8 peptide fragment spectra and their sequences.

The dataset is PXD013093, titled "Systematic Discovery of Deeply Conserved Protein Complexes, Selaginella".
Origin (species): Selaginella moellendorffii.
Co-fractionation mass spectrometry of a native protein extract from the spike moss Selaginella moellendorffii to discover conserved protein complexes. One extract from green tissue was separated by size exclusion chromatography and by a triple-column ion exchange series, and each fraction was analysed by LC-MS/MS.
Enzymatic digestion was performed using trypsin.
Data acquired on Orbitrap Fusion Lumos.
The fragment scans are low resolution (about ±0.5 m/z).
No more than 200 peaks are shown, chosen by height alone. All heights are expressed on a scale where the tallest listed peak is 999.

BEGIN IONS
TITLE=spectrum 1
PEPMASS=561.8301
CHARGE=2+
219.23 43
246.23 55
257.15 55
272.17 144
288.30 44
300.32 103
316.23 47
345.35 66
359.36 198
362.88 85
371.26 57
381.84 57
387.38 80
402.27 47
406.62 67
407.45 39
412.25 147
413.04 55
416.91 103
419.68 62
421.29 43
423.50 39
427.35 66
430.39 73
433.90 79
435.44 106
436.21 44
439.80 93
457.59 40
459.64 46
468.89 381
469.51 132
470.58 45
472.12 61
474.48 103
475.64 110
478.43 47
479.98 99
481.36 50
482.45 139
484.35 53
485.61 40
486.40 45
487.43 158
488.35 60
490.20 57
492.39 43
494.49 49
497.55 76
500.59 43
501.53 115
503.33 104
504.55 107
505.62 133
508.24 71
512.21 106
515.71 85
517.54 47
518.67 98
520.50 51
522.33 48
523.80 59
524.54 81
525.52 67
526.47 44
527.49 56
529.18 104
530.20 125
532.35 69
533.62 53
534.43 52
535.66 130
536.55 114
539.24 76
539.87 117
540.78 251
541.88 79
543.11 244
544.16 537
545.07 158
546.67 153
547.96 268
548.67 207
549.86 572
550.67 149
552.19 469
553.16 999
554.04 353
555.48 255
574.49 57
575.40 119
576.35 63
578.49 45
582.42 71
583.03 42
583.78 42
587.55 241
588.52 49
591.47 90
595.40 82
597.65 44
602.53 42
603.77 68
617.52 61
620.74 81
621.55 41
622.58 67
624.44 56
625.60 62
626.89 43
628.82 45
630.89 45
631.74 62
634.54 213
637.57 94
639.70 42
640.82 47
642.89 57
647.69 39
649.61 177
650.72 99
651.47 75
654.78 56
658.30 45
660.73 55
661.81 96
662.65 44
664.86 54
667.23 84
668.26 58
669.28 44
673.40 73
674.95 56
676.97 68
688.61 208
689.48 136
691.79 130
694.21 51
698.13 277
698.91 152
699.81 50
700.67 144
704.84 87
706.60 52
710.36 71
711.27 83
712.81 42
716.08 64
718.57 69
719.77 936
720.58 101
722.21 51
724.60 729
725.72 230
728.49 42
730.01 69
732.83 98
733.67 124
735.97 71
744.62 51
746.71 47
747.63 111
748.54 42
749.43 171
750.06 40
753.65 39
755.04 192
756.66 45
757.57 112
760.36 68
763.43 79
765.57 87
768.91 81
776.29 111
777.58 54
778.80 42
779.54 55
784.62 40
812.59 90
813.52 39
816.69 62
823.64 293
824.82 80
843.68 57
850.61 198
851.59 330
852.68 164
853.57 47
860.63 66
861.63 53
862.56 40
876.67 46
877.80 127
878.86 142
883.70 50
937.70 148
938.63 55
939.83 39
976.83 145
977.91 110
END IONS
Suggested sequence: GELVHLEVVK [99%]
Cleavages seen: 8 of 9
Source protein: Glycosyltransferase in CAZY family GT24 (GT24A1, D8T892)
Measured neutral mass: 1121.646 Da
Peaks accounted for: 246.23 y2 +VK, 345.35 y3 +V, 474.48 y4 +E, 587.55 y5 +L, 724.60 y6 +H, 823.64 y7 +V, 468.89 y8++ +L, 300.32 b3 +GEL, 649.61 b6 +VHL, 976.83 b9 +EVV, 272.17 a3, 553.16 precursor-H2O++, 588.52 y5 isotope, 650.72 b6 isotope, 725.72 y6 isotope, 824.82 y7 isotope, 977.91 b9 isotope

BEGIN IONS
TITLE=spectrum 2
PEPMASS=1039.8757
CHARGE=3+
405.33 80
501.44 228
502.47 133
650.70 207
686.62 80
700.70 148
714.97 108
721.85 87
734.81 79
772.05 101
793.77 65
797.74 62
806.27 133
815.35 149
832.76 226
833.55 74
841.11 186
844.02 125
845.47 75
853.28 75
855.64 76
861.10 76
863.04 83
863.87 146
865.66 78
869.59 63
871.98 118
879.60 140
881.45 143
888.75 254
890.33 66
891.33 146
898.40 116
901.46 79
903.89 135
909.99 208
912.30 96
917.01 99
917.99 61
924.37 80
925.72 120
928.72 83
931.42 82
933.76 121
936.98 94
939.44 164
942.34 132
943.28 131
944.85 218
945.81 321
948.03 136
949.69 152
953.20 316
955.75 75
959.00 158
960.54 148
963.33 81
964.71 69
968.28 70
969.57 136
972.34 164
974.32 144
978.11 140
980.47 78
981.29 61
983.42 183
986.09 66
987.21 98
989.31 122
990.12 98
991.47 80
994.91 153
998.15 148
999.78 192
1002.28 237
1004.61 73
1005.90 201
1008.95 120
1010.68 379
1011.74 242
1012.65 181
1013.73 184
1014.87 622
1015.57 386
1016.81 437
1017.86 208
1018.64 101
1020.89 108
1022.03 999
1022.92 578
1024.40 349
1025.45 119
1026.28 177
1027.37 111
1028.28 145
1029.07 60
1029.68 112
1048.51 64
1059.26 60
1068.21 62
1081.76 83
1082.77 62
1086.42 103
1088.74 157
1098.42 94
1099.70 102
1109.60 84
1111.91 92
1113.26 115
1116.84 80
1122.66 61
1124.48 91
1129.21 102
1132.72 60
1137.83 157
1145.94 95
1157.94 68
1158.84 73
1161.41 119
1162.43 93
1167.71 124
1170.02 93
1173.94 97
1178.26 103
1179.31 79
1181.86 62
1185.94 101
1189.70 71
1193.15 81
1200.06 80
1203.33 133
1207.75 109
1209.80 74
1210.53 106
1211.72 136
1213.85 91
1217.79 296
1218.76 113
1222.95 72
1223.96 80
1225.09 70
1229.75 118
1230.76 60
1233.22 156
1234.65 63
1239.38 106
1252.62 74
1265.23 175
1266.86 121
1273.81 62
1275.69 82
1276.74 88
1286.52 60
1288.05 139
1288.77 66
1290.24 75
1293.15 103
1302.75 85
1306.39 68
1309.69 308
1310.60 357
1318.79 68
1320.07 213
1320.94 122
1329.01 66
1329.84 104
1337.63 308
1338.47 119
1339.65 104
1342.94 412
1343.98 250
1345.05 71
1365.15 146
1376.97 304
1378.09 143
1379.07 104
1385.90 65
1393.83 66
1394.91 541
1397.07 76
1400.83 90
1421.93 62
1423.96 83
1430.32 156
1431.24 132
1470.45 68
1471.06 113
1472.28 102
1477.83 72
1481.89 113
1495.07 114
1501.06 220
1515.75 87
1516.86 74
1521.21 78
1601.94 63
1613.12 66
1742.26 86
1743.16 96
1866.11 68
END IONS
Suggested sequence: LFNAPVGDSEQAIGAGTIGSSEAIM[Oxidation]LAGLALK [90%]
Cleavages seen: 14 of 31
Measured neutral mass: 3116.605 Da
Peaks accounted for: 501.44 y5, 832.76 y8 +M[Oxidation]LA, 945.81 y9 +I, 1016.81 y10 +A, 1145.94 y11 +E, 1320.07 y13 +SS, 1376.97 y14 +G, 888.75 y19++, 1210.53 y25++, 1158.84 b11, 1229.75 b12 +A, 1342.94 b13 +I, 1471.06 b15 +GA, 815.35 b17++ +GT, 987.21 b21++, 1273.81 b26++, 1017.86 y10 isotope, 1230.76 b12 isotope, 1320.94 y13 isotope, 1343.98 b13 isotope, 1378.09 y14 isotope

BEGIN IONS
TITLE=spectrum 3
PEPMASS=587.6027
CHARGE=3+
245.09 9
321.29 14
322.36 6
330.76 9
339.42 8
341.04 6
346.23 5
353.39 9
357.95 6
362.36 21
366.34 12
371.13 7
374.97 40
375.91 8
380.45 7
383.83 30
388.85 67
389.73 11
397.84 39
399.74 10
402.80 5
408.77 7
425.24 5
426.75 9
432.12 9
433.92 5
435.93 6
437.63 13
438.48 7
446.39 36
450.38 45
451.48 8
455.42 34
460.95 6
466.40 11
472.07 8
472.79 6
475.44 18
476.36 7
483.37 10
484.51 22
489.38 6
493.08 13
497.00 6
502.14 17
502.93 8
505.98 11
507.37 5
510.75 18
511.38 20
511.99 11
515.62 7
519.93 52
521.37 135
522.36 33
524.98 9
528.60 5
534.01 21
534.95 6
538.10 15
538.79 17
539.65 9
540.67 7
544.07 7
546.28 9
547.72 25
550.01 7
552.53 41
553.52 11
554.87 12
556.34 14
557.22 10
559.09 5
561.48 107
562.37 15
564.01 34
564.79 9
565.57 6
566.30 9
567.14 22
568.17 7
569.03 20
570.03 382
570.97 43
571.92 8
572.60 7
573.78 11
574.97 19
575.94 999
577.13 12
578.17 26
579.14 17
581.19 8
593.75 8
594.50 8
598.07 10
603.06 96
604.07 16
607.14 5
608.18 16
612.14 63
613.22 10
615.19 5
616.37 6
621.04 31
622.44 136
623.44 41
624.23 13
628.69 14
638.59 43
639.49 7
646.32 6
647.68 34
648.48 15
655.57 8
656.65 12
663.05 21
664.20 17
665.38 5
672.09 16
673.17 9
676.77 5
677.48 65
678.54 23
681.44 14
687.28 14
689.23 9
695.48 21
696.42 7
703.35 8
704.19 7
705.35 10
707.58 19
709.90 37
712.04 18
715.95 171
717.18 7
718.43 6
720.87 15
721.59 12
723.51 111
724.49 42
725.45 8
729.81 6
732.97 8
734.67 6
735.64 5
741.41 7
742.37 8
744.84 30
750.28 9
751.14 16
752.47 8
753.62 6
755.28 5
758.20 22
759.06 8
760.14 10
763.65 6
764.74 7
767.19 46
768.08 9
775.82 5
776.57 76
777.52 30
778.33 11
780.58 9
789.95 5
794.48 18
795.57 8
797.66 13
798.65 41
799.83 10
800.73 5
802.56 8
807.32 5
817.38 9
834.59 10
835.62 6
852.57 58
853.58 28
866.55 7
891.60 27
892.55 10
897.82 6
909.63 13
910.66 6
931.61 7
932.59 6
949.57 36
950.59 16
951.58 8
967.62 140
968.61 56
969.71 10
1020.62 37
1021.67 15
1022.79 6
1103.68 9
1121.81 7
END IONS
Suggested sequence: EVSHQNVDETTAESSK [99%]
Cleavages seen: 8 of 15
Source protein: Uncharacterized protein (SELMODRAFT_443333, D8S0I6)
Measured neutral mass: 1759.786 Da
Peaks accounted for: 450.38 y4, 521.37 y5 +A, 622.44 y6 +T, 723.51 y7 +T, 362.36 y7++, 852.57 y8 +E, 967.62 y9 +D, 484.51 y9++, 534.01 y10++ +V, 767.19 y14++, 695.48 b6, 397.84 b7++ +V, 455.42 b8++ +D, 519.93 b9++ +E, 570.03 b10++ +T, 621.04 b11++ +T, 949.57 y9-H2O, 677.48 b6-H2O, 776.57 b7-H2O, 561.48 b10-H2O++, 451.48 y4 isotope, 522.36 y5 isotope, 623.44 y6 isotope, 678.54 b6-H2O isotope, 696.42 b6 isotope, 724.49 y7 isotope, 853.58 y8 isotope, 950.59 y9-H2O isotope, 968.61 y9 isotope

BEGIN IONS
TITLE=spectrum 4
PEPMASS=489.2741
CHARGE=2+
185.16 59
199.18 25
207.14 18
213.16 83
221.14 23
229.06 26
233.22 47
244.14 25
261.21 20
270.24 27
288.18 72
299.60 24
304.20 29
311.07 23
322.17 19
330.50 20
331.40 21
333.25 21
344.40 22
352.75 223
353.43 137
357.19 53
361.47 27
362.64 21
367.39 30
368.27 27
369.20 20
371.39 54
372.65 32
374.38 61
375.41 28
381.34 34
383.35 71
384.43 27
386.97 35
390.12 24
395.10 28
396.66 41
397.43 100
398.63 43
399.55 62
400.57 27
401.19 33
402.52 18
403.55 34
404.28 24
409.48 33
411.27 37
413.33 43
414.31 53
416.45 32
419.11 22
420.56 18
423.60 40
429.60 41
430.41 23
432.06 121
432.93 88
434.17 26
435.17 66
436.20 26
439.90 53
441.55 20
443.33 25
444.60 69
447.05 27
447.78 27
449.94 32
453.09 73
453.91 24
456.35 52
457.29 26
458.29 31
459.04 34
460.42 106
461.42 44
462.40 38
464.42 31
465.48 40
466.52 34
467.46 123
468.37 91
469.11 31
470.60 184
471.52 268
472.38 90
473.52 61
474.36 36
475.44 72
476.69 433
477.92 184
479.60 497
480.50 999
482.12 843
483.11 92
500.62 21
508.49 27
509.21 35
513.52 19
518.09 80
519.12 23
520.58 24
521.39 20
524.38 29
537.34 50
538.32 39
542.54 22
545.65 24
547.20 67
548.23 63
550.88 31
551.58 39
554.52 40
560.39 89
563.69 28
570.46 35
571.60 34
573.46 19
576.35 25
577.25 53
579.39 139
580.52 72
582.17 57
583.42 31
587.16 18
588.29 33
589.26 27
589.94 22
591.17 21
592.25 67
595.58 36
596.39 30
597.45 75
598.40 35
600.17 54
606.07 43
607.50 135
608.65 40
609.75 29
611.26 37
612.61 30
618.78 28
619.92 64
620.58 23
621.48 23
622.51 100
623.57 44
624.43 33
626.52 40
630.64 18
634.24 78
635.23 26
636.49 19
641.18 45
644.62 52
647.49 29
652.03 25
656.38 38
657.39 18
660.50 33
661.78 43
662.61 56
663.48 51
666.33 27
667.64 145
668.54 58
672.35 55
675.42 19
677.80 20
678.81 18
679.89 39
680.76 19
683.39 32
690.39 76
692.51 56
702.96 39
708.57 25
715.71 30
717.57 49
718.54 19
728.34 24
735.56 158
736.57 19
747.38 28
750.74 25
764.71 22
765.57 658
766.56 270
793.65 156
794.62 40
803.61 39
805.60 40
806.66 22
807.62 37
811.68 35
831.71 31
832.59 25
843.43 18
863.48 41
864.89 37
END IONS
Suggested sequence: LVGTFGDIR [95%]
Cleavages seen: 4 of 8
Measured neutral mass: 976.534 Da
Peaks accounted for: 460.42 y4, 607.50 y5 +F, 765.57 y7 +GT, 213.16 b2 +LV, 371.39 b4 +GT, 803.61 b8, 353.43 b4-H2O, 480.50 precursor-H2O++, 461.42 y4 isotope, 608.65 y5 isotope, 766.56 y7 isotope

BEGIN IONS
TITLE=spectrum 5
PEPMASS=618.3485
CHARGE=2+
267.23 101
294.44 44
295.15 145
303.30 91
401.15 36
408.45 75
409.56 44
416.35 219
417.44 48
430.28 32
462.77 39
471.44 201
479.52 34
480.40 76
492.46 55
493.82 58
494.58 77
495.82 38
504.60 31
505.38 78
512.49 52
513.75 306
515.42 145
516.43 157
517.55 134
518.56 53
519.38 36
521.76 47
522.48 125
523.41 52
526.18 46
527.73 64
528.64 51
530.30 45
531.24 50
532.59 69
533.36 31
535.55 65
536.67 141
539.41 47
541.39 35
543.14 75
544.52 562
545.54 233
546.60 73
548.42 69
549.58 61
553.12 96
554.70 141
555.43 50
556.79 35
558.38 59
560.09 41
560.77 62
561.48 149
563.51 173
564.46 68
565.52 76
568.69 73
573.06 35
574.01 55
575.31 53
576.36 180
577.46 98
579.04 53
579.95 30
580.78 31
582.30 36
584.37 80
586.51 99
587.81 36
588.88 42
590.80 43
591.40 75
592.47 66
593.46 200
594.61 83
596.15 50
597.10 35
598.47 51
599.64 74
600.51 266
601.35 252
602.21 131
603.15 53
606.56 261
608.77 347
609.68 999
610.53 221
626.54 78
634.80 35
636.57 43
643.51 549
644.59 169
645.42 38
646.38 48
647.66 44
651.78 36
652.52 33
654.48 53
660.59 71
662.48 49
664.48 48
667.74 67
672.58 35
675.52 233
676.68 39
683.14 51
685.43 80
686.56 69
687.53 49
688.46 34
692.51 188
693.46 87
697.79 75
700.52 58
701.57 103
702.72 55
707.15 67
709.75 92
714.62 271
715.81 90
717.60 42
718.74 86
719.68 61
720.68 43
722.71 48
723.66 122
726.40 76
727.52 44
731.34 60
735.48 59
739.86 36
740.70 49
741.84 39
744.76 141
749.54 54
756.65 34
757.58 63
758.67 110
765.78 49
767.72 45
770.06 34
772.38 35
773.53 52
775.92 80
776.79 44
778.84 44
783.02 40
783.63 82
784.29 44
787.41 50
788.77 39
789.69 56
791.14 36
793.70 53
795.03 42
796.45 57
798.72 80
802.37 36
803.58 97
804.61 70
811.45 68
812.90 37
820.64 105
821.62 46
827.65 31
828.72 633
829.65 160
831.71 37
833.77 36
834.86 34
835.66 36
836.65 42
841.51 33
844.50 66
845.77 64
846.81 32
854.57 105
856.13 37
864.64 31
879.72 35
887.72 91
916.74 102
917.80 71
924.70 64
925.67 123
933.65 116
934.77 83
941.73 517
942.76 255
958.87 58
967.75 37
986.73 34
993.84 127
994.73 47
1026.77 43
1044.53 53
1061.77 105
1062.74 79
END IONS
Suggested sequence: FFLNAVQLQR [99%]
Cleavages seen: 8 of 9
Source protein: Tripeptidyl-peptidase 2 (SELMODRAFT_144433, D8R7G9)
Measured neutral mass: 1234.682 Da
Peaks accounted for: 303.30 y2 +QR, 416.35 y3 +L, 544.52 y4 +Q, 643.51 y5 +V, 714.62 y6 +A, 828.72 y7 +N, 941.73 y8 +L, 471.44 y8++, 295.15 b2 +FF, 408.45 b3 +L, 522.48 b4 +N, 593.46 b5 +A, 692.51 b6 +V, 820.64 b7 +Q, 933.65 b8 +L, 1061.77 b9 +Q, 505.38 b4-NH3, 675.52 b6-NH3, 803.58 b7-NH3, 267.23 a2, 609.68 precursor-H2O++, 417.44 y3 isotope, 523.41 b4 isotope, 545.54 y4 isotope, 594.61 b5 isotope, 644.59 y5 isotope, 676.68 b6-NH3 isotope, 693.46 b6 isotope, 715.81 y6 isotope, 821.62 b7 isotope, 829.65 y7 isotope, 934.77 b8 isotope, 942.76 y8 isotope, 1062.74 b9 isotope

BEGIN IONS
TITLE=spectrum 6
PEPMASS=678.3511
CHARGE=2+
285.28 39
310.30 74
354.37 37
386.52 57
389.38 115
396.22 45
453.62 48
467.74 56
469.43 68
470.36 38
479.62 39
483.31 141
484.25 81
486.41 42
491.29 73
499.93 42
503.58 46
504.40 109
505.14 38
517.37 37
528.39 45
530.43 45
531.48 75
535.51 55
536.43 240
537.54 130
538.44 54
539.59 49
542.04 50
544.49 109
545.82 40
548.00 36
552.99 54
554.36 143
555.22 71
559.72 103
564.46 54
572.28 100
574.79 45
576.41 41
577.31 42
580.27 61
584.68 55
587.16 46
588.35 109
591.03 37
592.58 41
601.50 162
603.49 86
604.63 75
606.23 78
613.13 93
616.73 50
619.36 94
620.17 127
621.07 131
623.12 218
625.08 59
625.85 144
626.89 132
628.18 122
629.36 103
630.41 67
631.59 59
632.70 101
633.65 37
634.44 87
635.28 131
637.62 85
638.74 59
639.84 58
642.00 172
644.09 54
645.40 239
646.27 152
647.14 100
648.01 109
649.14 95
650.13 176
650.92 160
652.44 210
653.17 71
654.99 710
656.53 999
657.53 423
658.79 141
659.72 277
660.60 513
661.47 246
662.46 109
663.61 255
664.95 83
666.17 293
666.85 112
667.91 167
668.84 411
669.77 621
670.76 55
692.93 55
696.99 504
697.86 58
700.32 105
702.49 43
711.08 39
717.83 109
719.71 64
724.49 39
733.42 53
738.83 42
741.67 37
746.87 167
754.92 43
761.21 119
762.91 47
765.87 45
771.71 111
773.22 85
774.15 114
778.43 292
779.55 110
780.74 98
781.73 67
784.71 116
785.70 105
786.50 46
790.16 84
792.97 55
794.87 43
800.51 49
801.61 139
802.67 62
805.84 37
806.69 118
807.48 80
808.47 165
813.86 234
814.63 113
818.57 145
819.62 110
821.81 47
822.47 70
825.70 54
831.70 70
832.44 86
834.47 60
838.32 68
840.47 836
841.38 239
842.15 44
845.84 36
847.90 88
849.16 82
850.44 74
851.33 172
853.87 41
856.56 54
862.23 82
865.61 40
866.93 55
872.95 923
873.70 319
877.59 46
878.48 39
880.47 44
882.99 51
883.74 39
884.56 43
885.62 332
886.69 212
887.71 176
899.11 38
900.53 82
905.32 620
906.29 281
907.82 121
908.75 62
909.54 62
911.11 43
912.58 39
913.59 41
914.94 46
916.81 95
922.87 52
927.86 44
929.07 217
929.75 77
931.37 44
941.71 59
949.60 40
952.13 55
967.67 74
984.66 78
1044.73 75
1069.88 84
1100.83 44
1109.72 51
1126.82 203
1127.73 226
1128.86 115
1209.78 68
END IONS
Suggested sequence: EQGGEAQPGLITR [90%]
Cleavages seen: 3 of 12
Measured neutral mass: 1354.688 Da
Peaks accounted for: 389.38 y3 +ITR, 656.53 y6 +PGL, 572.28 b6, 700.32 b7 +Q, 483.31 b5-H2O, 669.77 precursor-H2O++, 657.53 y6 isotope

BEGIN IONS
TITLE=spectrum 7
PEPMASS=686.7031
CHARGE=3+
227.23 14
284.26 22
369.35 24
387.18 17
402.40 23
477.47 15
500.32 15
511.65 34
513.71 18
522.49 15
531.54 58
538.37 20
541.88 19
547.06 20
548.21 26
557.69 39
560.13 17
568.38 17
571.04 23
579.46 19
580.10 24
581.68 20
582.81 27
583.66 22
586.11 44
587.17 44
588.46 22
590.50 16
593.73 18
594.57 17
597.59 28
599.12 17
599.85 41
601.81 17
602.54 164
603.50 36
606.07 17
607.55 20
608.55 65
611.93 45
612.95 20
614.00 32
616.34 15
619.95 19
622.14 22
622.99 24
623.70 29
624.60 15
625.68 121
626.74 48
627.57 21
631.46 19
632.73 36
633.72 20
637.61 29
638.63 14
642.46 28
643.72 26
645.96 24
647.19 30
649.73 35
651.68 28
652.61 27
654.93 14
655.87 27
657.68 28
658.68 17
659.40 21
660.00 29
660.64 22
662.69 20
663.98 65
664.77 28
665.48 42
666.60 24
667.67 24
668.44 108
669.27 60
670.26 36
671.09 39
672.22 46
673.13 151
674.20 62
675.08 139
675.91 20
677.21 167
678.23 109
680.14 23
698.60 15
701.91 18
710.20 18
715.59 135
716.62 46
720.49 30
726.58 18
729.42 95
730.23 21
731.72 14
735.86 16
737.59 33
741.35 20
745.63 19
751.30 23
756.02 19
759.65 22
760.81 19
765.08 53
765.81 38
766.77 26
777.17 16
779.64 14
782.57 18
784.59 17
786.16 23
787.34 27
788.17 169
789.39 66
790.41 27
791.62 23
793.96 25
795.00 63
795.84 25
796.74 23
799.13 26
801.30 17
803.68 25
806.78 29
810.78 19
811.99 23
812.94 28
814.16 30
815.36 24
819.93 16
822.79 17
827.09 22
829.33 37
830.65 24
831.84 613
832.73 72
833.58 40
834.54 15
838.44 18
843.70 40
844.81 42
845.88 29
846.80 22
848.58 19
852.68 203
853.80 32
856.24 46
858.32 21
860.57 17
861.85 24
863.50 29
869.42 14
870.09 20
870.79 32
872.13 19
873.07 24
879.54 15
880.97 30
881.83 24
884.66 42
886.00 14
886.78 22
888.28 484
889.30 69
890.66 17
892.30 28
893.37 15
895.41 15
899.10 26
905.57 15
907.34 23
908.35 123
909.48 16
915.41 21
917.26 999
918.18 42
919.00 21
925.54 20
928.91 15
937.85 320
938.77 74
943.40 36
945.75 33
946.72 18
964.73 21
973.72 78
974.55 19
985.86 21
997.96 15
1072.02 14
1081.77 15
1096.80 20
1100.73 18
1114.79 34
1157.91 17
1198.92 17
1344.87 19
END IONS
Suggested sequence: LAVISTDPFMESVSAIHIK [90%]
Cleavages seen: 5 of 18
Source protein: Eukaryotic translation initiation factor 3 subunit I (TRIP1-1, D8SYB1)
Measured neutral mass: 2057.087 Da
Peaks accounted for: 668.44 y6, 788.17 y14++, 888.28 y16++ +IS, 937.85 y17++ +V, 625.68 y17+++, 284.26 b3 +LAV, 602.54 b11++, 831.84 y15++ or b16++, 669.27 y6 isotope

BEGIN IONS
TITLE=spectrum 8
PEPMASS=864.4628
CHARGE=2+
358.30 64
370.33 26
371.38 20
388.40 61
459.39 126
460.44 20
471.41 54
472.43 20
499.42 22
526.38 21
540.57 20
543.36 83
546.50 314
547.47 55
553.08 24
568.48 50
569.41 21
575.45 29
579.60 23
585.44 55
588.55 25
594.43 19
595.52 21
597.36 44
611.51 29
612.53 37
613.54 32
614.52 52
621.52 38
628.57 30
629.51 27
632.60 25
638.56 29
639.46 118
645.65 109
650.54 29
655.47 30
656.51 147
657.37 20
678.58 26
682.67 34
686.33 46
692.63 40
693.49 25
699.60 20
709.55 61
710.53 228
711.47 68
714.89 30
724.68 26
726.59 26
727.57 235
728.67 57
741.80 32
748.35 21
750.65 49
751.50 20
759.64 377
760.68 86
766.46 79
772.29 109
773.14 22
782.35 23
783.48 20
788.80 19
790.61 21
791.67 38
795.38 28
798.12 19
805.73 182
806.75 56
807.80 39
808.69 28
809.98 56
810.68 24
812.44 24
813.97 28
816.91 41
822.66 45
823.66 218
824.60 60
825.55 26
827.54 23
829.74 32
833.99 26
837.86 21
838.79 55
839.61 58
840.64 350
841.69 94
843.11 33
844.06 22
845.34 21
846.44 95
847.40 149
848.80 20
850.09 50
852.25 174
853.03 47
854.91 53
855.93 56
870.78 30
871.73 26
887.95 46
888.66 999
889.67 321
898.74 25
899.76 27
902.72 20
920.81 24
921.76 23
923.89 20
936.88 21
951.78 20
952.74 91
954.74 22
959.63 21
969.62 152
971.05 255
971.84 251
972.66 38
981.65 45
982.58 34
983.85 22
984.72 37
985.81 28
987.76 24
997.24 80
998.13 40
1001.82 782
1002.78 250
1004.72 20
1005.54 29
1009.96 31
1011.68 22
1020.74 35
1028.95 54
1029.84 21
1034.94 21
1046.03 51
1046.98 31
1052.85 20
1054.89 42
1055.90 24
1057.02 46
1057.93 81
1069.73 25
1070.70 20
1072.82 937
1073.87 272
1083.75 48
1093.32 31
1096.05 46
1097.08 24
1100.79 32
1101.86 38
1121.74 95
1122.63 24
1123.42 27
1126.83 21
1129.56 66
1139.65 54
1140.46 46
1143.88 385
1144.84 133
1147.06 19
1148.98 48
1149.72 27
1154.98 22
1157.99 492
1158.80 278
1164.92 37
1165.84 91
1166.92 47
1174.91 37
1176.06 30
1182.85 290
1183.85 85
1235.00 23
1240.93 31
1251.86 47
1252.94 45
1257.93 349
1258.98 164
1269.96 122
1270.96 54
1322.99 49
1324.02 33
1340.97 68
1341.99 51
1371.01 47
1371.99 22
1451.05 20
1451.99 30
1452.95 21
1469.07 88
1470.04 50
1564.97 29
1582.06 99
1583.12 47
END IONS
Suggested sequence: IDELNAAIENVSAQLK [99%]
Cleavages seen: 12 of 15
Measured neutral mass: 1726.911 Da
Peaks accounted for: 388.40 y3 +QLK, 459.39 y4 +A, 546.50 y5 +S, 645.65 y6 +V, 759.64 y7 +N, 888.66 y8 +E, 1001.82 y9 +I, 1072.82 y10 +A, 1143.88 y11 +A, 1257.93 y12 +N, 1371.01 y13 +L, 358.30 b3 +IDE, 471.41 b4 +L, 585.44 b5 +N, 656.51 b6 +A, 727.57 b7 +A, 840.64 b8 +I, 969.62 b9 +E, 1083.75 b10 +N, 1182.85 b11 +V, 1269.96 b12 +S, 1582.06 b15 +AQL, 984.72 y9-NH3, 1126.83 y11-NH3, 568.48 b5-NH3, 638.56 b6-H2O, 639.46 b6-NH3, 709.55 b7-H2O, 710.53 b7-NH3, 822.66 b8-H2O, 823.66 b8-NH3, 952.74 b9-NH3, 1165.84 b11-NH3, 1251.86 b12-H2O, 1564.97 b15-NH3, 460.44 y4 isotope, 472.43 b4 isotope, 547.47 y5 isotope, 569.41 b5-NH3 isotope, 657.37 b6 isotope, 711.47 b7-NH3 isotope, 728.67 b7 isotope, 760.68 y7 isotope, 824.60 b8-NH3 isotope, 841.69 b8 isotope, 889.67 y8 isotope, 985.81 y9-NH3 isotope, 1002.78 y9 isotope, 1073.87 y10 isotope, 1144.84 y11 isotope, 1166.92 b11-NH3 isotope, 1183.85 b11 isotope, 1252.94 b12-H2O isotope, 1258.98 y12 isotope, 1270.96 b12 isotope, 1371.99 y13 isotope, 1583.12 b15 isotope